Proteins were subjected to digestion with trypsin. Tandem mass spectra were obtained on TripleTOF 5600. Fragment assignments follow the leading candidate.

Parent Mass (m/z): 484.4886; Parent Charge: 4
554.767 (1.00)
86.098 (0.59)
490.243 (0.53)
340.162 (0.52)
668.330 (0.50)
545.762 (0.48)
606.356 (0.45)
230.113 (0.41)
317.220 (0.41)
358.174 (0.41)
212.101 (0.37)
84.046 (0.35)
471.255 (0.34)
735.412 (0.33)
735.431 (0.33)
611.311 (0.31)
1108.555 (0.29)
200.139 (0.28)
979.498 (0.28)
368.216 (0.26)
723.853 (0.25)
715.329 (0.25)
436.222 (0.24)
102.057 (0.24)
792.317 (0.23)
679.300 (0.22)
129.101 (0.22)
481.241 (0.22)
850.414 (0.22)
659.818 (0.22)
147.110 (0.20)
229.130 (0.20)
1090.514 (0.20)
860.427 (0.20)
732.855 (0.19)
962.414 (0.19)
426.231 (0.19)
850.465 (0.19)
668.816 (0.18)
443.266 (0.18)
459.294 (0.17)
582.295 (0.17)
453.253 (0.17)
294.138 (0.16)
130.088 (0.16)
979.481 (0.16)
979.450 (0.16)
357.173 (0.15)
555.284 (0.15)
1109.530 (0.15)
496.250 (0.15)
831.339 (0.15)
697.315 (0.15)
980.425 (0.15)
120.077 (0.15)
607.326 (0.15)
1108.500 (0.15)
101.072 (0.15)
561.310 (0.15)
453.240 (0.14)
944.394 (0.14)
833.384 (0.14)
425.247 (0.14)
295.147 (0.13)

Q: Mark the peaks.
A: 84.05 [imm E-H2O], 86.10 [imm L/I], 101.07 [a_2], 129.10 [y_1-H2O], 130.09 [y_1-NH3], 212.10 [b_3-H2O], 230.11 [b_3], 317.22 [y_3], 340.16 [b_4-H2O], 358.17 [b_4], 368.22 [y_6^2], 453.24 [b_5-H2O], 471.26 [b_5], 481.24 [y_8-H2O^2], 490.24 [y_8^2], 545.76 [y_9-H2O^2], 554.77 [y_9^2], 582.30 [b_6-H2O], 611.31 [y_10^2], 659.82 [y_11-NH3^2], 668.33 [y_11^2], 697.32 [b_7-NH3], 723.85 [y_12-H2O^2], 732.86 [y_12^2], 735.41 [y_6], 979.48 [y_8], 1090.51 [y_9-H2O]

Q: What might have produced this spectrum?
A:
1. AGTQIENIEEDFRDGLK (99%)

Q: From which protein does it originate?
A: Alpha-actinin-1 (ACTN1, P12814), residues 48 to 64.

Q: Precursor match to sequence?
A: Computed m/z 484.4918, giving -6.6 ppm error.

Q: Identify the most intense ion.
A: It is y_9^2 at m/z 554.767: the last 9 residues (EEDFRDGLK), charge 2+.